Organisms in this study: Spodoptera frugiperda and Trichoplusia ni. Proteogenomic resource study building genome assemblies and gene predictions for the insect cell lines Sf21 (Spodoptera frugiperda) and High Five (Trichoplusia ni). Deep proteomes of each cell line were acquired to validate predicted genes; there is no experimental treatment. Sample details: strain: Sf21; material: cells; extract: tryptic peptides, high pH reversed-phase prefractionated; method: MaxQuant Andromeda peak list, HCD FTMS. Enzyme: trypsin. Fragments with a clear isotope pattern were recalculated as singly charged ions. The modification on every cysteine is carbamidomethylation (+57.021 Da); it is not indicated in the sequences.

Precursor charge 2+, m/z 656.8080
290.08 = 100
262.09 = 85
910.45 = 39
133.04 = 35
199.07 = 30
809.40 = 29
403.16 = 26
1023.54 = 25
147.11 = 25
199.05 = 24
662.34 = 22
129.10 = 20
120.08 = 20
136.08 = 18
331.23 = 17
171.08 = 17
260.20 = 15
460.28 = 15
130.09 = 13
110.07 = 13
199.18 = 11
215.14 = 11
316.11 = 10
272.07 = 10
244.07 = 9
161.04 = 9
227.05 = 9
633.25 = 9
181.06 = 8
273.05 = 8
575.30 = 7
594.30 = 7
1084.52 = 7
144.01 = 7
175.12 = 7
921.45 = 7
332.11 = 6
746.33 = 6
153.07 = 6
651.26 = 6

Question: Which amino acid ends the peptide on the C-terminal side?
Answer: Lysine, i.e. K.

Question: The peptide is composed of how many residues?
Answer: The peptide has 11 residues.

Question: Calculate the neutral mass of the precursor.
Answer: 1311.601 Da, where the mass equals 2 times (m/z − 1.00728).

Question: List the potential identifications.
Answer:
- CELTFSDEALK	confident, 99%

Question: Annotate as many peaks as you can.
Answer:
  147.11 y1
  260.20 y2
  331.23 y3
  460.28 y4
  575.30 y5
  662.34 y6
  809.40 y7
  910.45 y8
  1023.54 y9
  290.08 b2
  403.16 b3
  129.10 y1-18
  130.09 y1-17
  272.07 b2-18
  133.04 a1
  262.09 a2
  215.14 int. LT
  316.11 int. DEA
  332.11 int. SDE
  120.08 imm. F

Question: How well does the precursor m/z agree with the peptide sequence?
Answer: The error is -0.2 ppm, given a calculated m/z of 656.8081.

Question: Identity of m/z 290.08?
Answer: The peak at m/z 290.08 is the ion b2, which here means the first 2 residues (CE), charge 1+.